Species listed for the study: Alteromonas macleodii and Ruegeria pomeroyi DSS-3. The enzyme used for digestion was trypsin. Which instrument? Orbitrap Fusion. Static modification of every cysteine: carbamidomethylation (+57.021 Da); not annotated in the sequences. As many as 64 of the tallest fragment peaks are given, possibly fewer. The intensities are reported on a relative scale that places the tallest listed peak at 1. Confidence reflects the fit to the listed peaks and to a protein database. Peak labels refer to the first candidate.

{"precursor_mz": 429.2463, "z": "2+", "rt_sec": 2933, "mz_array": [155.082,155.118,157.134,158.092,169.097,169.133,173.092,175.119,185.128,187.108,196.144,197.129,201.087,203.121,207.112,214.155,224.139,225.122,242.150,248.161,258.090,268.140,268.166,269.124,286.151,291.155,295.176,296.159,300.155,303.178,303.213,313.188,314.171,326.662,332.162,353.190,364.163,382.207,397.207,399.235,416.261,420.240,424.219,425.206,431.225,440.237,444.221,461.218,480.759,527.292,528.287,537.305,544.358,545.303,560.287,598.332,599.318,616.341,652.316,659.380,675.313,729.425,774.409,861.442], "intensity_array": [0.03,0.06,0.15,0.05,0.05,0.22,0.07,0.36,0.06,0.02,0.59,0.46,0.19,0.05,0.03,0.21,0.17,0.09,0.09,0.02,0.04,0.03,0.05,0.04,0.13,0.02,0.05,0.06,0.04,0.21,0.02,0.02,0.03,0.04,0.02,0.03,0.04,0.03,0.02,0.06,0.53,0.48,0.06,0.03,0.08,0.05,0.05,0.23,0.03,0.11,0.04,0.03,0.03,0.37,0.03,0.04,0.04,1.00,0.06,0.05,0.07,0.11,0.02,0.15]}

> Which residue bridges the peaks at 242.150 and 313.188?
The two peaks differ by 71.038; this matches alanine (A), residue mass 71.037.

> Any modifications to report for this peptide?
Modifications to report: none.

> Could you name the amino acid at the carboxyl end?
It is arginine (R).

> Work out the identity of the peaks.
[(175.119, "y1 +R"), (303.178, "y2 +Q"), (416.261, "y3 +L"), (545.303, "y4 +E"), (616.341, "y5 +A"), (729.425, "y6 +L"), (242.150, "b2 +QL"), (313.188, "b3 +A"), (158.092, "y1-NH3"), (286.151, "y2-NH3"), (399.235, "y3-NH3"), (527.292, "y4-H2O"), (598.332, "y5-H2O"), (599.318, "y5-NH3"), (224.139, "b2-H2O"), (225.122, "b2-NH3"), (295.176, "b3-H2O"), (296.159, "b3-NH3"), (424.219, "b4-H2O"), (425.206, "b4-NH3"), (537.305, "b5-H2O"), (214.155, "a2"), (420.240, "p-H2O++"), (157.134, "LA-CO internal"), (173.092, "AE-CO internal"), (185.128, "LA internal"), (201.087, "AE internal"), (314.171, "LAE internal")]

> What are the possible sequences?
QLAELQR [very strong]
Further peaks fit a co-eluting peptide: AGVPVSDDQIKR (3+, m/z 428.90): y2 303.213, y4 544.358, y5 659.380, y6 774.409, y7 861.442